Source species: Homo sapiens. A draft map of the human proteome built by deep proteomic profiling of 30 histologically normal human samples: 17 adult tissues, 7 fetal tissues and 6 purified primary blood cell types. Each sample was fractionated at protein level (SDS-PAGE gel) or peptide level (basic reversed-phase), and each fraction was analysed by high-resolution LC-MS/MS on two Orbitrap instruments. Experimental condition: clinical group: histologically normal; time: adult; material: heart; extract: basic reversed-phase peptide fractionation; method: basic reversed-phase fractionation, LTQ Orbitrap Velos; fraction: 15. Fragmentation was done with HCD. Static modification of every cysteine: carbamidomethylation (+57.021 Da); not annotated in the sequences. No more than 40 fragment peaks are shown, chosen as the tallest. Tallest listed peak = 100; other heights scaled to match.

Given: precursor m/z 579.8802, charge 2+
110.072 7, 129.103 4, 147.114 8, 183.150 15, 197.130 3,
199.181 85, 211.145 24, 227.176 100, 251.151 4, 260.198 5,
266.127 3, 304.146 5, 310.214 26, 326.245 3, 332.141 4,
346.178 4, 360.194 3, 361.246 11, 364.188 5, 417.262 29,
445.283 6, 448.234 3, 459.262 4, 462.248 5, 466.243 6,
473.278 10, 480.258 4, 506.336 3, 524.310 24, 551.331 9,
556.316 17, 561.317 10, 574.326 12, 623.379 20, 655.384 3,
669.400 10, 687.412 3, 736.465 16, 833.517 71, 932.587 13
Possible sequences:
1) LLVPLVYTIK, 99%
PTMs: none; Chemical formula: C58H99N11O13; Calculated monoisotopic mass: 1157.7424 Da; Intensity explained: 82%; Bond coverage: 8 of 9; Precursor neutral mass: 1157.746 Da
Ions assigned:
110.072 7 (?), 129.103 4 (y1-H2O), 147.114 8 (y1), 183.150 15 (int(PL-CO)), 197.130 3 (int(VP)),
199.181 85 (a2), 211.145 24 (int(PL)), 227.176 100 (b2), 251.151 4 (?), 260.198 5 (y2),
266.127 3 (?), 304.146 5 (?), 310.214 26 (int(LVP)), 326.245 3 (b3), 332.141 4 (?),
346.178 4 (int(VYT-H2O)), 360.194 3 (?), 361.246 11 (y3), 364.188 5 (int(VYT)), 417.262 29 (y7(2+)),
445.283 6 (?), 448.234 3 (?), 459.262 4 (?), 462.248 5 (?), 466.243 6 (?),
473.278 10 (int(PLVY)), 480.258 4 (?), 506.336 3 (?), 524.310 24 (y4), 551.331 9 (?),
556.316 17 (?), 561.317 10 (?), 574.326 12 (int(PLVYT)), 623.379 20 (y5), 655.384 3 (?),
669.400 10 (?), 687.412 3 (int(PLVYTI)), 736.465 16 (y6), 833.517 71 (y7), 932.587 13 (y8)